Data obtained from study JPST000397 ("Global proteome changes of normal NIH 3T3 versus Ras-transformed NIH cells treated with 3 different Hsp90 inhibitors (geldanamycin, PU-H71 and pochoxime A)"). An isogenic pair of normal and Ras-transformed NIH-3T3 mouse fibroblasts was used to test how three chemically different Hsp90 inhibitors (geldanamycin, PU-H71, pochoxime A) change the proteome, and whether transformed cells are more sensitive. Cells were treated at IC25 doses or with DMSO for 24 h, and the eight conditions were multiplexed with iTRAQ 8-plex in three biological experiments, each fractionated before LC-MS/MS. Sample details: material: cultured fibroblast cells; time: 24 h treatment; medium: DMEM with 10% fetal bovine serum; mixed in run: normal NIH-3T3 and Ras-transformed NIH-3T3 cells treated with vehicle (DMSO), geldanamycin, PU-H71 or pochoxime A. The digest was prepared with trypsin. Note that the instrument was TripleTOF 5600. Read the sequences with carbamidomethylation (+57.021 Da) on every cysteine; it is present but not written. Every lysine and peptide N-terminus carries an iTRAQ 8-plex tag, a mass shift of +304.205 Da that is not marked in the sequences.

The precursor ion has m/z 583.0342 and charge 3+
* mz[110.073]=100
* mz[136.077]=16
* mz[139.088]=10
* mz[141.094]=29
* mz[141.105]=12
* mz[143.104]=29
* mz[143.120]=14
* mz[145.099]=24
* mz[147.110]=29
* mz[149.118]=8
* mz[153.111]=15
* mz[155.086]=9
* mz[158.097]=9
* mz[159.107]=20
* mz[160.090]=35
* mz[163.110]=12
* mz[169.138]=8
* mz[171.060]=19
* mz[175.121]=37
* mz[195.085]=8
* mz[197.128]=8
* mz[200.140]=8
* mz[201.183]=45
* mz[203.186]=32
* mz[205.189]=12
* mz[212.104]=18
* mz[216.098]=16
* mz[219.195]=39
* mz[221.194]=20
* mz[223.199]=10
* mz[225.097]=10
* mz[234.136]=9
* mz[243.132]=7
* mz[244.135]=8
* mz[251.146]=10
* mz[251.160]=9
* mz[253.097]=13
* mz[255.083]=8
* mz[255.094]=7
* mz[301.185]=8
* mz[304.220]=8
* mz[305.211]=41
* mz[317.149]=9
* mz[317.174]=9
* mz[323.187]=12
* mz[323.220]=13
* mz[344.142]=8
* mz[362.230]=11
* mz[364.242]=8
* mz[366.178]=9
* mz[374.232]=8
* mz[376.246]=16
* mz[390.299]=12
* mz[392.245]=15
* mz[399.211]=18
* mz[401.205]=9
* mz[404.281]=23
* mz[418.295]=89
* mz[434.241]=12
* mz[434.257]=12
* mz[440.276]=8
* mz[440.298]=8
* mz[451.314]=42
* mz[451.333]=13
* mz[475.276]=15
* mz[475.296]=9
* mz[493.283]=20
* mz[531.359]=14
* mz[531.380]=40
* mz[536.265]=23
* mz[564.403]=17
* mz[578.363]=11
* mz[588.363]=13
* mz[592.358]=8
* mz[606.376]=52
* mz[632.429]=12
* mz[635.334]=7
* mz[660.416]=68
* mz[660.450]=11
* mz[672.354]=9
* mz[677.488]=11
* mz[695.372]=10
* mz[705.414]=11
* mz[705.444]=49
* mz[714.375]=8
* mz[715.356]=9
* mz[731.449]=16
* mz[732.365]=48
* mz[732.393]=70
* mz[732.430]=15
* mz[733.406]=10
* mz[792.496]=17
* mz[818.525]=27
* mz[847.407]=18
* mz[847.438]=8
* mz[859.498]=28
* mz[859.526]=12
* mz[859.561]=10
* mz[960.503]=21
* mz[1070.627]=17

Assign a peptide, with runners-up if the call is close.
{"STLVLHDLLK": 0.99}

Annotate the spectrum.
mz,ion
110.073,immonium H
305.211,intact tag
366.178,internal LHD
392.245,b1+
451.314,y1+
475.276,b2-H2O+
493.283,b2+
564.403,y2+
588.363,b3-H2O+
592.358,b8++
606.376,b3+
660.450,y3-NH3+
677.488,y3+
705.444,b4+
818.525,b5+
1070.627,b7+

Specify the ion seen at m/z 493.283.
The peak at m/z 493.283 comes from b2+, that is, the first 2 residues (ST), charge 1+.

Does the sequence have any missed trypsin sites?
No.